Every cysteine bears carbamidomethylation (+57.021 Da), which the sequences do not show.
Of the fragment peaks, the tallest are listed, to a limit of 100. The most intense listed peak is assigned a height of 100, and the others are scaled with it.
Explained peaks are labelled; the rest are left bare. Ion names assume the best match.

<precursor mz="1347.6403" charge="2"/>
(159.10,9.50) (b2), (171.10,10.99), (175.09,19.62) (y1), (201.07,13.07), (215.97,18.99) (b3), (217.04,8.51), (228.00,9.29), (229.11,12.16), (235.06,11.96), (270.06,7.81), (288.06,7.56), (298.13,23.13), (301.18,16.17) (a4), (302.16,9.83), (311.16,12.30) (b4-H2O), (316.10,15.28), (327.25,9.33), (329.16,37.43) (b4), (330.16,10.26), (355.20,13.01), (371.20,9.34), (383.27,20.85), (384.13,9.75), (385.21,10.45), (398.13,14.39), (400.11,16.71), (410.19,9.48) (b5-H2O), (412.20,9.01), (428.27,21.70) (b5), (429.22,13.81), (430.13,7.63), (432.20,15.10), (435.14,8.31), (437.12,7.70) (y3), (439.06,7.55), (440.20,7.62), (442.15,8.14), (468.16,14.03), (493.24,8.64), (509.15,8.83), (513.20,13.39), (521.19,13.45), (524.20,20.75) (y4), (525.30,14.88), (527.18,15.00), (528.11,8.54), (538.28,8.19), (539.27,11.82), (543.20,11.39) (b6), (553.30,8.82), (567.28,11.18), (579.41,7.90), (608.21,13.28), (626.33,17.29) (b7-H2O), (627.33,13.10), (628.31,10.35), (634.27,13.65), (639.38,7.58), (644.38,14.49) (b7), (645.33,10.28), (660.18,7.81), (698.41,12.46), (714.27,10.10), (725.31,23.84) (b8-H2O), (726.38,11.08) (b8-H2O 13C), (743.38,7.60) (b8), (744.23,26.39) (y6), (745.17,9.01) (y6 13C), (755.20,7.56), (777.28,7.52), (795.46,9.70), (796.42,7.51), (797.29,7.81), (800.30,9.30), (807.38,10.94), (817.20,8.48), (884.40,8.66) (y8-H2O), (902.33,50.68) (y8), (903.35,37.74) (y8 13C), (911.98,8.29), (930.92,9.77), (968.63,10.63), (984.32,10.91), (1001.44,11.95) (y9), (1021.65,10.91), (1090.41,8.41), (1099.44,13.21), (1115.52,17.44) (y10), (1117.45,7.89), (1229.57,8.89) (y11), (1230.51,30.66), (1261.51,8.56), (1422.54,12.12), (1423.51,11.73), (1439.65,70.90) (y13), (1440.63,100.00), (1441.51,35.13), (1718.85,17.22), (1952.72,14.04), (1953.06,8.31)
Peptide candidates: {"TGGLVDTVSFYDPINNVGTGYSFDR": "almost certain, 99%"}
Molecular formula: C120H176N30O41 | Calculated mass: 2693.2609 Da | Bonds covered: 16 of 24 | Protein match: Glycogen synthase (glgA, Q113E3)

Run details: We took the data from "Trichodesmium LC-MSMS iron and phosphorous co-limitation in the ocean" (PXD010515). The material is from Trichodesmium erythraeum IMS101. The sample: strain: IMS101. Cleavage enzyme: trypsin. The mass spectrometer was Orbitrap Fusion. Fragment m/z values are accurate only to about 0.5.